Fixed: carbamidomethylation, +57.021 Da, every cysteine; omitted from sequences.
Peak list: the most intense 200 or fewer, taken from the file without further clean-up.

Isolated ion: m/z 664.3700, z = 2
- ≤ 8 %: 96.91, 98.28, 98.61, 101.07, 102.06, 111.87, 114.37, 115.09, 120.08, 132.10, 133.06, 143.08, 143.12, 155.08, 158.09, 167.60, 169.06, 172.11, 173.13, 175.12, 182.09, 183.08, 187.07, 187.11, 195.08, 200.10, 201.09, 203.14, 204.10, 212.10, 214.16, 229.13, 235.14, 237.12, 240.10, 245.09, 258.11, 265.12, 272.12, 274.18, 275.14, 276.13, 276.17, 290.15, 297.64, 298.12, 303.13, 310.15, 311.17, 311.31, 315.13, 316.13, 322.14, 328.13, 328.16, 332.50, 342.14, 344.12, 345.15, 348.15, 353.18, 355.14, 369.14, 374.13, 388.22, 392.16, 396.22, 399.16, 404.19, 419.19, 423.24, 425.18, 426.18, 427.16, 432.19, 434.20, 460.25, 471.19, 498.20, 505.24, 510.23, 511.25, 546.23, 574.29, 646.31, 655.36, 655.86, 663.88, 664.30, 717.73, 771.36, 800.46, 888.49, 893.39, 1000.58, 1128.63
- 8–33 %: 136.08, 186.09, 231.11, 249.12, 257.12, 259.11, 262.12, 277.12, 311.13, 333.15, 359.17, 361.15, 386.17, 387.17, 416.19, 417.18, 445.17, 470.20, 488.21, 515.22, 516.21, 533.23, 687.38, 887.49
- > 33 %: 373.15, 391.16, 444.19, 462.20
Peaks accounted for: 175.12 = y(1) +R, 274.18 = y(2) +V, 460.25 = y(4) +GE, 574.29 = y(5) +N, 687.38 = y(6) +L, 800.46 = y(7) +L, 887.49 = y(8) +S, 1000.58 = y(9) +I, 1128.63 = y(10) +Q, 200.10 = b(2) +QA, 328.16 = b(3) +Q, 158.09 = y(1)-NH3, 182.09 = b(2)-H2O, 183.08 = b(2)-NH3, 310.15 = b(3)-H2O, 311.13 = b(3)-NH3, 423.24 = b(4)-H2O, 511.25 = b(5)-NH3, 101.07 = a(1), 172.11 = a(2), 655.36 = prec-H2O²⁺, 102.06 = imm(E), 655.86 = prec-H2O²⁺+i, 888.49 = y(8)+i
Proposed sequence: QAQISLLNGEVR
ID confidence: 90%
Other contenders: n/a
PTMs: none | Molecular formula: C56H98N18O19 | Theoretical neutral mass: 1326.7256 Da | Precursor error: -0.1 ppm | Matched intensity: 15% | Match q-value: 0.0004 | Precursor neutral mass: 1326.725 Da | Order not shown by the fragments: Q1-A2, G9-E10

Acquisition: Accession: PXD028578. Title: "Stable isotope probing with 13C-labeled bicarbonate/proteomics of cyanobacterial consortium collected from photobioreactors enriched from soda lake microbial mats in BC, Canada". organism=Phormidium sp. OSCR. Sample details: material: cell pellet; treatment: 13C-bicarbonate (2% 13C); setting: stirred photobioreactor, 16:8 h light:dark. The peptides come from proteins digested with trypsin. Mass spectrometer Q Exactive, fragmentation HCD.